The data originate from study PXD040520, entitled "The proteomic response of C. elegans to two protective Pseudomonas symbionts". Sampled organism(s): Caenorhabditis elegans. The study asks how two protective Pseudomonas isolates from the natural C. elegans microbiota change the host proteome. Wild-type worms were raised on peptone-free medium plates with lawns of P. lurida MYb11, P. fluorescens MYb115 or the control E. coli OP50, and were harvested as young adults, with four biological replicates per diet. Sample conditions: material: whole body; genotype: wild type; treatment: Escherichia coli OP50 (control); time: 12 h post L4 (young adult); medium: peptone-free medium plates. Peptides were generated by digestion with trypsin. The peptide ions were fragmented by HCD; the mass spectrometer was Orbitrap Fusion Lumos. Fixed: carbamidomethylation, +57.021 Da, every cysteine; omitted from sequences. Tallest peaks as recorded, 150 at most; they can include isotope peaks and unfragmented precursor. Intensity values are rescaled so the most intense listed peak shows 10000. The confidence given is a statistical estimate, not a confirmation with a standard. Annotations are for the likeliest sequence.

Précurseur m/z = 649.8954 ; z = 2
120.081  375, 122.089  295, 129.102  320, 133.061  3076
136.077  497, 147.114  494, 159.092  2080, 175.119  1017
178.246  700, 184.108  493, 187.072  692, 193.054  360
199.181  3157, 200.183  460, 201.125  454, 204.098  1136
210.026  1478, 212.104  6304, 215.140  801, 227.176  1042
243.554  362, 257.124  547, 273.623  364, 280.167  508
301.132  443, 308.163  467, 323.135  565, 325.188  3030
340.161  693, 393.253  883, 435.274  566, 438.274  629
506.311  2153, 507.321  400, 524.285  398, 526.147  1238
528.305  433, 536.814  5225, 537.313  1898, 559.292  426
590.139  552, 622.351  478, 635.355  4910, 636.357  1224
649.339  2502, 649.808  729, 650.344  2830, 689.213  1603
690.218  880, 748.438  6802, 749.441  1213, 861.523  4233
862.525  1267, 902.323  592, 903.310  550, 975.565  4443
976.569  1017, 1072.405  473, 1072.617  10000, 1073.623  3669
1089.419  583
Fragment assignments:
- 175.119: y1 +R
- 435.274: y3 +FI
- 506.311: y4 +A
- 635.355: y5 +E
- 748.438: y6 +L
- 861.523: y7 +I
- 975.565: y8 +N
- 1072.617: y9 +P
- 536.814: y9(2+)
- 227.176: b2 +II
- 438.274: b4 +PN
- 528.305: y9-NH3(2+)
- 199.181: a2
- 184.108: PN-CO internal
- 212.104: PN internal
- 325.188: IPN internal
- 120.081: imm. F
- 200.183: a2+i
- 537.313: y9(2+)+i
- 636.357: y5+i
- 749.441: y6+i
- 862.525: y7+i
- 976.569: y8+i
- 1073.623: y9+i
Likeliest peptide: IIPNILEAFIR
Confidence: almost certain
Elemental formula: C62H103N15O15; Calculated monoisotopic mass: 1297.7758 Da; Source protein: Probable mitochondrial import inner membrane translocase subunit tin-44 (tin-44, O02161); Location: 295-305; Species: Caenorhabditis elegans; Measured neutral mass: 1297.776 Da; Residues whose order the peaks leave open: F9-I10